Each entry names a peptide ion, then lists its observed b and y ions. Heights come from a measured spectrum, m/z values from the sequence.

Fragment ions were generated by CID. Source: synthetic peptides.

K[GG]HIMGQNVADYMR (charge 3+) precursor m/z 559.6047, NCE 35
(175.1190, 10) "y1"
(306.1594, 20) "y2"
(328.1471, 10) "y5(2+)"
(377.6812, 10) "y6(2+)"
(380.2041, 20) "b2"
(405.2080, 40) "b6(2+)"
(434.7027, 20) "y7(2+)"
(462.2294, 200) "b7(2+)"
(469.2228, 80) "y3"
(493.2881, 30) "b3"
(498.7320, 30) "y8(2+)"
(511.7636, 1000) "b8(2+)"
(527.2427, 30) "y9(2+)"
(547.2822, 180) "b9(2+)"
(584.2497, 200) "y4"
(592.7630, 20) "y10(2+)"
(604.7957, 50) "b10(2+)"
(624.3286, 40) "b4"
(649.3050, 20) "y11(2+)"
(655.2868, 940) "y5"
(681.3501, 30) "b5"
(686.3273, 30) "b11(2+)"
(717.8345, 10) "y12(2+)"
(751.8476, 30) "b12(2+)"
(754.3552, 60) "y6"
(809.4087, 50) "b6"
(868.3982, 30) "y7"
(923.4516, 30) "b7"

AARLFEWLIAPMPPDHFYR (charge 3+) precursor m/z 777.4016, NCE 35
(299.1826, 30) "b3"
(311.6584, 20) "y4(2+)"
(338.1823, 20) "y2"
(369.1719, 20) "y5(2+)"
(412.2667, 20) "b4"
(417.6983, 50) "y6(2+)"
(437.7321, 40) "b7(2+)"
(466.2247, 1000) "y7(2+)"
(485.2507, 60) "y3"
(494.2742, 270) "b8(2+)"
(531.7449, 50) "y8(2+)"
(550.8162, 140) "b9(2+)"
(559.3351, 40) "b5"
(580.2713, 310) "y9(2+)"
(586.3348, 180) "b10(2+)"
(615.7899, 260) "y10(2+)"
(622.3096, 130) "y4"
(634.8611, 110) "b11(2+)"
(672.3319, 70) "y11(2+)"
(688.3777, 110) "b6"
(700.3814, 60) "b12(2+)"
(728.8739, 60) "y12(2+)"
(737.3365, 60) "y5"
(748.9078, 80) "b13(2+)"
(797.4341, 20) "b14(2+)"
(821.9136, 20) "y13(2+)"
(834.3893, 100) "y6"
(854.9476, 20) "b15(2+)"
(874.4570, 120) "b7"
(886.4349, 30) "y14(2+)"
(923.4771, 50) "b16(2+)"
(931.4421, 660) "y7"
(959.9691, 30) "y15(2+)"
(987.5411, 360) "b8"
(997.0113, 40) "b17(2+)"
(1016.5111, 20) "y16(2+)"
(1062.4825, 70) "y8"
(1078.5430, 40) "b18(2+)"
(1094.5616, 10) "y17(2+)"
(1100.6251, 300) "b9"
(1130.0802, 20) "y18(2+)"
(1159.5353, 830) "y9"
(1171.6622, 550) "b10"
(1230.5724, 130) "y10"
(1343.6565, 30) "y11"
(1399.7555, 90) "b12"

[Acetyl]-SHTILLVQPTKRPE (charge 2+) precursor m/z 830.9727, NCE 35
(245.1132, 10) "y2"
(267.1088, 50) "b2"
(368.1565, 240) "b3"
(401.2143, 80) "y3"
(481.2405, 390) "b4"
(529.3093, 50) "y4"
(566.8217, 30) "b10(2+)"
(594.3246, 900) "b5"
(630.3569, 60) "y5"
(647.3981, 20) "y11(2+)"
(697.9219, 50) "y12(2+)"
(707.4086, 670) "b6"
(708.9197, 320) "b12(2+)"
(727.4097, 1000) "y6"
(757.4461, 100) "b13(2+)"
(766.4514, 180) "y13(2+)"
(806.4771, 320) "b7"
(855.4683, 440) "y7"
(934.5356, 120) "b8"
(954.5367, 880) "y8"
(1031.5884, 10) "b9"
(1067.6207, 700) "y9"
(1132.6361, 10) "b10"
(1180.7048, 740) "y10"
(1260.7311, 20) "b11"
(1293.7889, 180) "y11"
(1394.8365, 90) "y12"
(1416.8322, 20) "b12"

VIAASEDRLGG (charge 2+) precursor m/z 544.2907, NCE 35
(213.1598, 250) "b2"
(246.1448, 40) "y3"
(284.1969, 200) "b3"
(355.2340, 150) "b4"
(367.1774, 20) "y7(2+)"
(402.2459, 60) "y4"
(421.7220, 90) "b8(2+)"
(438.2145, 130) "y9(2+)"
(442.2660, 150) "b5"
(478.2640, 310) "b9(2+)"
(494.7565, 70) "y10(2+)"
(506.7747, 750) "b10(2+)"
(517.2729, 190) "y5"
(571.3086, 60) "b6"
(646.3155, 180) "y6"
(686.3356, 30) "b7"
(733.3475, 480) "y7"
(804.3846, 260) "y8"
(842.4366, 150) "b8"
(875.4218, 1000) "y9"
(955.5208, 130) "b9"

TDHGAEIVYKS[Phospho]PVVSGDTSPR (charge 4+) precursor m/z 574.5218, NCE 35
(175.1190, 20) "y1"
(217.0819, 10) "b2"
(230.6293, 10) "y4(2+)"
(272.1717, 90) "y2"
(288.1428, 20) "y5(2+)"
(316.6536, 40) "y6(2+)"
(354.1408, 10) "b3"
(359.2037, 220) "y3"
(360.1696, 460) "y7(2+)"
(362.6667, 70) "b7(2+)"
(409.7038, 240) "y8(2+)"
(411.1623, 40) "b4"
(412.2009, 300) "b8(2+)"
(427.8552, 20) "b11(3+)"
(459.2380, 10) "y9(2+)"
(460.2514, 480) "y4"
(482.1994, 20) "b5"
(491.5642, 10) "y13(3+)"
(493.7325, 190) "b9(2+)"
(507.7644, 20) "y10(2+)"
(524.5870, 150) "y14(3+)"
(526.2518, 1000) "b14(3+)"
(555.2625, 770) "b15(3+)"
(557.7800, 190) "b10(2+)"
(562.2817, 190) "y15(3+)"
(605.2959, 150) "y16(3+)"
(611.2420, 80) "b6"
(612.6119, 140) "b17(3+)"
(632.2998, 450) "y6"
(641.2792, 60) "b11(2+)"
(646.2944, 370) "b18(3+)"
(647.9821, 10) "y18(3+)"
(655.3110, 40) "y12(2+)"
(675.3051, 30) "b19(3+)"
(689.8056, 50) "b12(2+)"
(693.6684, 30) "y19(3+)"
(707.6561, 20) "b20(3+)"
(719.3318, 540) "y7"
(724.3260, 270) "b7"
(736.8427, 330) "y13(2+)"
(739.3398, 960) "b13(2+)"
(786.3769, 70) "y14(2+)"
(788.8740, 710) "b14(2+)"
(818.4003, 60) "y8"
(823.3945, 140) "b8"
(832.3900, 190) "b15(2+)"
(842.9189, 30) "y15(2+)"
(860.9008, 40) "b16(2+)"
(918.4142, 20) "b17(2+)"
(968.9380, 10) "b18(2+)"

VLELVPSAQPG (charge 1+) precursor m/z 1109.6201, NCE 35
(455.2864, 20) "b4"
(554.3548, 70) "b5"
(556.2725, 360) "y6"
(655.3409, 20) "y7"
(809.4767, 150) "b8"
(937.5353, 1000) "b9"
(1034.5880, 100) "b10"